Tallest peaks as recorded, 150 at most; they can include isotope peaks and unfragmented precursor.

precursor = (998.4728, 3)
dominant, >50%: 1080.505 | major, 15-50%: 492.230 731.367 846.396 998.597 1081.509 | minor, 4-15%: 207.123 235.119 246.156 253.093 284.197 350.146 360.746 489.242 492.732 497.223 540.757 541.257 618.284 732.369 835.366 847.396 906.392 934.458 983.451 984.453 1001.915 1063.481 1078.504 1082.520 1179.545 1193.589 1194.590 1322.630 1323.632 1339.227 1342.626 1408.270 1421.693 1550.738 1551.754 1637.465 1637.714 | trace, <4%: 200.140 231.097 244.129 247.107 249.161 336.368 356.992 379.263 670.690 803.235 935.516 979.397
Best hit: GIIYDKEDGSTYTEVEIPHDLENEAR [secure, 99%]
Intensity explained: 79%
Bonds covered: 16 of 25
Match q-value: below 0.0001
Neutral mass: 2992.397 Da
Annotated peaks:
1080.505 → y9
1081.509 → y9 isotope
731.367 → y6
846.396 → y7
492.230 → y8++
235.119 → int(PH)
1193.589 → y10
540.757 → y9++
284.197 → b3
246.156 → y2
1322.630 → y11
492.732 → y8++ isotope
983.451 → y8
489.242 → y4
1063.481 → y9-NH3
847.396 → y7 isotope
1421.693 → y12
618.284 → y5
732.369 → y6 isotope
1082.520 → y9 2nd isotope
1323.632 → y11 isotope
1194.590 → y10 isotope
541.257 → y9++ isotope
1179.545 → b11
1078.504 → b10
1550.738 → y13
350.146 → int(PHD)
934.458 → b8
1551.754 → y13 isotope
1342.626 → b12
984.453 → y8 isotope
207.123 → int(PH-CO)
253.093 → int(HD)
231.097 → int(TE)
244.129 → int(DK)

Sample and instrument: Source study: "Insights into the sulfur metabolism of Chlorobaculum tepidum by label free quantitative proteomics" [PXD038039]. Origin (species): Chlorobaculum tepidum TLS. Experimental condition: material: whole cell lysate; time: 20 hours post incubation. Proteolysis was carried out with trypsin. The fragmentation method was HCD.